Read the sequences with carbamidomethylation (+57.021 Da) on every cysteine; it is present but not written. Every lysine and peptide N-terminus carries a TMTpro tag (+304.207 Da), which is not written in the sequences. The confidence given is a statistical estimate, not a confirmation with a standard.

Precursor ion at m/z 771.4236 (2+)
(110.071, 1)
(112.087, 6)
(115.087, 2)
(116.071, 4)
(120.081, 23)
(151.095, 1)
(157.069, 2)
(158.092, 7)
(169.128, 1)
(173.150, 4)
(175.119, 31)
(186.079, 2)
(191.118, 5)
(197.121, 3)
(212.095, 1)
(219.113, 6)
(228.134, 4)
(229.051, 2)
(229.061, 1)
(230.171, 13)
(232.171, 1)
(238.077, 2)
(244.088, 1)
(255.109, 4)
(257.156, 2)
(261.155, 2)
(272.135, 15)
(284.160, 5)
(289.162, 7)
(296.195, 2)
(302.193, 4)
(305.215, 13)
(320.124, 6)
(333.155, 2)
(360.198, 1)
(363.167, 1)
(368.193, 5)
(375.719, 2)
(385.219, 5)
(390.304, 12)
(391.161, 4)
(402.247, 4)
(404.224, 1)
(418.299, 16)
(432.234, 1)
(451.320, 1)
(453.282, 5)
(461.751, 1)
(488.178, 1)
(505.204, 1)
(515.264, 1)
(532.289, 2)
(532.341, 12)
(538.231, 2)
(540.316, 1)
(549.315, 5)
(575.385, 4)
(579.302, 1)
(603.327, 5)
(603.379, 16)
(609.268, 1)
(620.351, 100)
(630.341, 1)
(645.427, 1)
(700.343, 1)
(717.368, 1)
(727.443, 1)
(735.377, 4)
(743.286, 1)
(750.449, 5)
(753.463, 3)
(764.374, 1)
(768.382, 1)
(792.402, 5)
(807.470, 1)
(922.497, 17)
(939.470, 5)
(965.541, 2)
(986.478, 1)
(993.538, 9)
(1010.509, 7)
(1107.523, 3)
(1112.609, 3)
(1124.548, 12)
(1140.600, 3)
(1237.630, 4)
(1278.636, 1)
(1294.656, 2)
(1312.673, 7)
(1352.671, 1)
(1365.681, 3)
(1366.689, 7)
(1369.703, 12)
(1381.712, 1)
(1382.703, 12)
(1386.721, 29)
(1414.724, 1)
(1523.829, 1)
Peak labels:
175.119 → y1 +R
289.162 → y2 +N
402.247 → y3 +L
549.315 → y4 +F
620.351 → y5 +A
735.377 → y6 +N(deam)
368.193 → y6^2+
792.402 → y7 +G
939.470 → y8 +F
1010.509 → y9 +A
1124.548 → y10 +N
418.299 → b1 +L
532.341 → b2 +N
603.379 → b3 +A
750.449 → b4 +F
807.470 → b5 +G
922.497 → b6 +N(deam)
993.538 → b7 +A
1140.600 → b8 +F
158.092 → y1-NH3
272.135 → y2-NH3
385.219 → y3-NH3
532.289 → y4-NH3
603.327 → y5-NH3
1107.523 → y10-NH3
390.304 → a1
575.385 → a3
965.541 → a7
1112.609 → a8
191.118 → internal AF-CO
219.113 → internal AF
228.134 → internal LN
320.124 → internal FGN(deam)
333.155 → internal NAF
391.161 → internal AFGN(deam)
112.087 → imm(R-NH3)
120.081 → imm(F)
305.215 → intact tag
Assignment: LNAFGN(deam)AFLNR (0.99)
Mods: deamidation on N6
Share of listed intensity explained: 69%
Backbone bonds with an ion: 10 of 10
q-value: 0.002
Measured neutral mass: 1540.833 Da
Order not fixed by the main ion series: none

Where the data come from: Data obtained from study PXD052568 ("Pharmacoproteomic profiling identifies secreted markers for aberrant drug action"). The biological material was derived from Homo sapiens. Recorded for this sample: strain: HepaRG. Digestion was done with trypsin.